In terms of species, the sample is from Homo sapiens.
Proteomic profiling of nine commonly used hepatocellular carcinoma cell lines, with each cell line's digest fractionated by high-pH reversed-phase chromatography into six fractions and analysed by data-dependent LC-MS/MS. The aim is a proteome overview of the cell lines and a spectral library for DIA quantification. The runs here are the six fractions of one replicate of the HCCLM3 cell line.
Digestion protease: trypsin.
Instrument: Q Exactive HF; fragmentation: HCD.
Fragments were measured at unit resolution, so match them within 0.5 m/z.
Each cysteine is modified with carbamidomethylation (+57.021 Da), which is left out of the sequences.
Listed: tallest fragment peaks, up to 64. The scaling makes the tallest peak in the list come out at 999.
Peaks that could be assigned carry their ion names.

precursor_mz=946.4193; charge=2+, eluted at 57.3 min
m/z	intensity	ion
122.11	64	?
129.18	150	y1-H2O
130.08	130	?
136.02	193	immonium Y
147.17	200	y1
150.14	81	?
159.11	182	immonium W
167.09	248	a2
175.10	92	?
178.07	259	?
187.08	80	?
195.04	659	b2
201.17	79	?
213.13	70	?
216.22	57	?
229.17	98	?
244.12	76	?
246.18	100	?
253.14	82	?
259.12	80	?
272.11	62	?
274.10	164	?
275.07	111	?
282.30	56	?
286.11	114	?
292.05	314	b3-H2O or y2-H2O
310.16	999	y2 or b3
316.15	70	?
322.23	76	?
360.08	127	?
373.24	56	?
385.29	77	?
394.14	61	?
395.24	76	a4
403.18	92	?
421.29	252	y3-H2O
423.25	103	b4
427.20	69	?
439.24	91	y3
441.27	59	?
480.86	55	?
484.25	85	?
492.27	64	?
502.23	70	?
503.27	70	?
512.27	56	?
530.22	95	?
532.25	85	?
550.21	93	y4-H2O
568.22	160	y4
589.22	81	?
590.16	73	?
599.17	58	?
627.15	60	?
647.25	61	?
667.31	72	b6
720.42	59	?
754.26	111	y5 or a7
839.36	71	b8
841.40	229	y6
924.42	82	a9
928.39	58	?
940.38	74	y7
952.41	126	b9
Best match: GHDLN[Deamidated]EDGLVSWEEYK (very likely)
PTMs: deamidation on N5 | Formula: C83H118N20O31 | Error: -1.7 ppm | Bond coverage: 9 of 15 | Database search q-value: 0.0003 | Protein: Calumenin (CALU, O43852) | Order not fixed by the main ion series: G1-H2, D3-L4, N5-E6, D7-G8, S11-W12, E14-Y15